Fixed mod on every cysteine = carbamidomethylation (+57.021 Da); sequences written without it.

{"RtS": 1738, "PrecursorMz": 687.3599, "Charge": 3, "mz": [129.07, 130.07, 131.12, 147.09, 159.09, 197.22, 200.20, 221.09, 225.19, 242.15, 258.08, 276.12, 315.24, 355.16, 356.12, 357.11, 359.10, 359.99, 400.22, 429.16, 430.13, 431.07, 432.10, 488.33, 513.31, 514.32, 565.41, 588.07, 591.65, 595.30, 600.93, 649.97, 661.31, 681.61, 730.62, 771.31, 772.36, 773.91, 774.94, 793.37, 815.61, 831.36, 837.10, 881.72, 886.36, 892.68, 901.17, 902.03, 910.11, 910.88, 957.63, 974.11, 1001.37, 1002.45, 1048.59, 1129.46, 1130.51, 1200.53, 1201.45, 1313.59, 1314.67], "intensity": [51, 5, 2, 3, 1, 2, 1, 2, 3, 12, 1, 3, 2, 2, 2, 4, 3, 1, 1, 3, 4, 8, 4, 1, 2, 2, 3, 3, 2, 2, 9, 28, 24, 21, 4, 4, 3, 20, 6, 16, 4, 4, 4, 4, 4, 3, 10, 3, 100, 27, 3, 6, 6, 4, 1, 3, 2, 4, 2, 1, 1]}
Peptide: LKGTLSFIAKDDEGATHEK, 0.99
Mods: none
Molecular formula: C90H146N24O31
Monoisotopic mass: 2059.0586 Da
Explained intensity: 67%
Bond coverage: 13 of 18
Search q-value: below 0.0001
Measured neutral mass: 2059.058 Da
Interpreted peaks: {"y(17) 2+": 910.11, "y(1)-H2O": 129.07, "y(18) 3+": 649.97, "p-H2O 3+": 681.61, "b(15) 2+": 773.91, "b(2)": 242.15, "y(17)-H2O 2+": 901.17, "y(11) 2+": 600.93, "y(9)": 1001.37, "y(18) 2+": 974.11, "y(11)": 1200.53, "y(15) 2+": 831.36, "y(7)": 771.31, "y(8)": 886.36, "y(9) iso1": 1002.45, "y(10)": 1129.46, "y(10) 2+": 565.41, "b(18) 2+": 957.63, "y(2)": 276.12, "b(2)-NH3": 225.19, "y(1)": 147.09, "y(10) iso1": 1130.51, "y(4)": 514.32, "y(11) iso1": 1201.45, "b(5)": 513.31, "b(4)": 400.22, "y(12)": 1313.59, "y(12) iso1": 1314.67}

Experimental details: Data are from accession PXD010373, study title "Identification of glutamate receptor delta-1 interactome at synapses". This one is from Mus musculus. The sample: strain: Swiss; material: brain synaptic membrane fraction; time: postnatal day 15; extract: immunoprecipitation, on-bead tryptic digest. Digestion enzyme: trypsin. The instrument was Orbitrap Fusion Lumos, and the fragmentation method was HCD. Fragment masses are of low resolution, good to about 0.5 m/z.